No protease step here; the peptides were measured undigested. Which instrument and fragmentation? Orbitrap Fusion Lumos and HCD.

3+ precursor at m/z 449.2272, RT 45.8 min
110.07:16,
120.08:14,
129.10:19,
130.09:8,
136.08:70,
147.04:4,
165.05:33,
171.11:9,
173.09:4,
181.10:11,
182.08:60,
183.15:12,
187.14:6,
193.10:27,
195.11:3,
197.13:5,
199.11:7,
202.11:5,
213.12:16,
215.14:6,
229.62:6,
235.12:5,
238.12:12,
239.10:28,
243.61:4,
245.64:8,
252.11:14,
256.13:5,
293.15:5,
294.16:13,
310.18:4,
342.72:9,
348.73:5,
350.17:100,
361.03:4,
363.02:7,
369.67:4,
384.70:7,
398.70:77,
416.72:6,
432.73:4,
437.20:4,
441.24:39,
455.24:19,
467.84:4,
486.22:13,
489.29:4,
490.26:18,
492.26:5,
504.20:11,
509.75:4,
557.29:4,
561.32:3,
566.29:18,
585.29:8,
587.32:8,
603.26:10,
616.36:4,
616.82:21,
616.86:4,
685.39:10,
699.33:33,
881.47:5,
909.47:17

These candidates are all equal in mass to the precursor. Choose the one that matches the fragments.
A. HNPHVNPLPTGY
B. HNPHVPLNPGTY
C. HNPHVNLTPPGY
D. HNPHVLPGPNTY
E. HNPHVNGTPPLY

A. b and y ions with a match: 13 for A, 9 for B, 9 for C, 6 for D and 8 for E.

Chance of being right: 99%
Ion assignments:
m/z 182.08: y1
m/z 239.10: y2
m/z 437.20: y4
m/z 252.11: b2
m/z 486.22: b4
m/z 243.61: b4++
m/z 585.29: b5
m/z 293.15: b5++
m/z 699.33: b6
m/z 350.17: b6++
m/z 398.70: b7++
m/z 909.47: b8
m/z 455.24: b8++
m/z 557.29: a5
m/z 881.47: a8
m/z 171.11: internal PT-CO
m/z 181.10: internal PT-H2O
m/z 199.11: internal PT
m/z 235.12: internal PH
m/z 238.12: internal PTG-H2O
m/z 256.13: internal PTG
m/z 110.07: imm H
m/z 136.08: imm Y